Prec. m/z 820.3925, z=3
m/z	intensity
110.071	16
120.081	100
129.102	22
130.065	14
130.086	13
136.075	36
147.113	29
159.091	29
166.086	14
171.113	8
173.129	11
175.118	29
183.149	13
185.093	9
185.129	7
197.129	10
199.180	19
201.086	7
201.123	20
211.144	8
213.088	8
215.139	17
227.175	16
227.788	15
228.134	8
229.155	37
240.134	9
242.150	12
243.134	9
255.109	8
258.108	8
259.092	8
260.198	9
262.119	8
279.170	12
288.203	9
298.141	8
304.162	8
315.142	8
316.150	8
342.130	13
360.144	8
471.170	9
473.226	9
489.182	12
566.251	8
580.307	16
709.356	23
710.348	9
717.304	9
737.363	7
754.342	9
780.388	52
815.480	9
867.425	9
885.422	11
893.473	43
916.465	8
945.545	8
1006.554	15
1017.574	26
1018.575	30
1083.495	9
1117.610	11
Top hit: VGNEWMYSSAAEQLLAEYIER
How sure: 90%
Modifications: none
Molecular formula: C109H163N27O36S
Monoisotopic mass: 2458.1475 Da
Precursor mass error: +3.3 ppm
Explained intensity: 28%
Cleavages seen: 8 of 20
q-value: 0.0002
Measured neutral mass: 2458.156 Da
Residues the ladder does not order: V1-M6, Y7-Q13, Y18-I19
Fragment ions:
110.071	16	?
120.081	100	?
129.102	22	a2
130.065	14	?
130.086	13	?
136.075	36	imm Y
147.113	29	?
159.091	29	imm W
166.086	14	?
171.113	8	?
173.129	11	?
175.118	29	y1
183.149	13	?
185.093	9	?
185.129	7	?
197.129	10	?
199.180	19	?
201.086	7	?
201.123	20	?
211.144	8	?
213.088	8	?
215.139	17	?
227.175	16	?
227.788	15	?
228.134	8	?
229.155	37	?
240.134	9	?
242.150	12	?
243.134	9	?
255.109	8	?
258.108	8	?
259.092	8	?
260.198	9	?
262.119	8	?
279.170	12	?
288.203	9	?
298.141	8	?
304.162	8	y2
315.142	8	?
316.150	8	?
342.130	13	?
360.144	8	?
471.170	9	?
473.226	9	?
489.182	12	?
566.251	8	?
580.307	16	y4
709.356	23	y5
710.348	9	?
717.304	9	b6
737.363	7	?
754.342	9	?
780.388	52	y6
815.480	9	?
867.425	9	?
885.422	11	?
893.473	43	y7
916.465	8	?
945.545	8	?
1006.554	15	y8
1017.574	26	?
1018.575	30	?
1083.495	9	?
1117.610	11	?

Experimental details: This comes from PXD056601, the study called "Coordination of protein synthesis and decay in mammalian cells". The sample was prepared from Mus musculus. The digesting enzyme was trypsin. Spectra were recorded on Orbitrap Exploris 480 using HCD fragmentation.